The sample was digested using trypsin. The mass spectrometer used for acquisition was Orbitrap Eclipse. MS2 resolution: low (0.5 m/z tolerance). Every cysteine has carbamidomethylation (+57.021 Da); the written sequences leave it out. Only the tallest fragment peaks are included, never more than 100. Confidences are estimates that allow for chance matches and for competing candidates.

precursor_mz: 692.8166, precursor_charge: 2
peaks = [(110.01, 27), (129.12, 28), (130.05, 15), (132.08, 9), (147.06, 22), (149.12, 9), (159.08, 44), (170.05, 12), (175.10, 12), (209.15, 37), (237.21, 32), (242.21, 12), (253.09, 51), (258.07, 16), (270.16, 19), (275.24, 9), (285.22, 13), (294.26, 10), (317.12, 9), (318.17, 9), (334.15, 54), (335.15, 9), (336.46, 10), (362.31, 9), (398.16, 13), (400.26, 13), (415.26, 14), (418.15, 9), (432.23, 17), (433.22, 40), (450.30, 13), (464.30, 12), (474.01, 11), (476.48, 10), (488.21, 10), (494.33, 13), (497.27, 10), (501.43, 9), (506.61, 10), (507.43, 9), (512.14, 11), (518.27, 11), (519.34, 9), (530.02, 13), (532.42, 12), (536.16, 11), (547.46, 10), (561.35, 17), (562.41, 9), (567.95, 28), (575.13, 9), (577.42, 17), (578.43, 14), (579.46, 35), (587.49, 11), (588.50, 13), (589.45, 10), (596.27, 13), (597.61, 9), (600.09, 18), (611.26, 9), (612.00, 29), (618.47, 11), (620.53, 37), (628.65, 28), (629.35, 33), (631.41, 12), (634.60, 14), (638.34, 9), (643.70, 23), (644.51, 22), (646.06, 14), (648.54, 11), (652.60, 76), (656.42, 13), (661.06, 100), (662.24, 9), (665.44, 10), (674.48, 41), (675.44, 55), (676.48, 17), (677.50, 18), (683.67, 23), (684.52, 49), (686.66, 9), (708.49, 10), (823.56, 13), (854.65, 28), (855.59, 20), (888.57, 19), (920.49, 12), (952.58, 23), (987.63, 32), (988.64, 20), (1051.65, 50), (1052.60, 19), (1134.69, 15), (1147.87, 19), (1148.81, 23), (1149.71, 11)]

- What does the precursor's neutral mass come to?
  The neutral mass is 1383.619 Da, from (m/z − 1.00728) × 2.

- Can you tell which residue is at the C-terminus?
  Lysine (K).

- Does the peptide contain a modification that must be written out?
  Yep: oxidation on M2 and oxidation on M6.

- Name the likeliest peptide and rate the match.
  WM(ox)VEDM(ox)KGTQK (prob. 99%)

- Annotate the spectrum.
  147.06 is y1+ +K, 275.24 is y2+ +Q, 561.35 is y5+ +KGT, 708.49 is y6+ +M(ox), 823.56 is y7+ +D, 1051.65 is y9+ +VE, 334.15 is b2+ +WM(ox), 129.12 is y1-H2O+, 415.26 is b3-H2O+ or y4-H2O+, 433.22 is y4+ or b3+, 952.58 is y8+ or b7+, 1052.60 is y9+ 13C

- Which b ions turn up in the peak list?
  b2.

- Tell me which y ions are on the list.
  y1, y2, y5, y6, y7 and y9.

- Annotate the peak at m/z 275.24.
  m/z 275.24 is identified as y2+, representing the last 2 residues (QK), charge 1+.

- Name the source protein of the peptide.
  Delta-aminolevulinic acid dehydratase (PBGS, S8F7E9), residues 642 to 652.